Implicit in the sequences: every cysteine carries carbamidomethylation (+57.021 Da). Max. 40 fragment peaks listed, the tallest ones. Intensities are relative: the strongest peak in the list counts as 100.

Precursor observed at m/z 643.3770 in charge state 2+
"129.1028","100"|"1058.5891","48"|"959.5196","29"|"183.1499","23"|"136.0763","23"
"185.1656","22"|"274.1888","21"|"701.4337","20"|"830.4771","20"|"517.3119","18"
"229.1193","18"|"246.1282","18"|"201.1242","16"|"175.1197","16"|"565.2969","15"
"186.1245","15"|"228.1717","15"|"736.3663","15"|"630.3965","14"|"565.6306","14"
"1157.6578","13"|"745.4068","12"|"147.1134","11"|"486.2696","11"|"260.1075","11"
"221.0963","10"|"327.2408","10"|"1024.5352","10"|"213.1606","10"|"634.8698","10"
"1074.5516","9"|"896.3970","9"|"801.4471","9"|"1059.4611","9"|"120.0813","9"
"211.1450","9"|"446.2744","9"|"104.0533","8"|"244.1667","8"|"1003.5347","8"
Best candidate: KVVEEAIAATVR (99%)
Modifications: none
Formula: C56H100N16O18
Bond coverage: 10 of 11
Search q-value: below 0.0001
Precursor neutral mass: 1284.739 Da
Order taken from the database: A9-T10
Annotated peaks: 1058.5891 (y10), 959.5196 (y9), 274.1888 (y2), 701.4337 (y7), 830.4771 (y8), 517.3119 (y5), 175.1197 (y1), 228.1717 (b2), 630.3965 (y6), 1157.6578 (y11), 327.2408 (b3), 634.8698 (parent-NH3(2+)), 211.1450 (b2-NH3), 446.2744 (y4)

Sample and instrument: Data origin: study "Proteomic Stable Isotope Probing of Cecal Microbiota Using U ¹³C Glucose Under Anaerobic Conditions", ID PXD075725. Sample details: organism: mouse cecal microbiota; treatment: 100% U-13C glucose labelling; medium: deoxygenated M9 medium with 0.3 g/L sodium thioglycolate; setting: anaerobic incubation. The protease here was trypsin. Acquisition details: instrument Orbitrap Fusion Lumos, fragmentation HCD.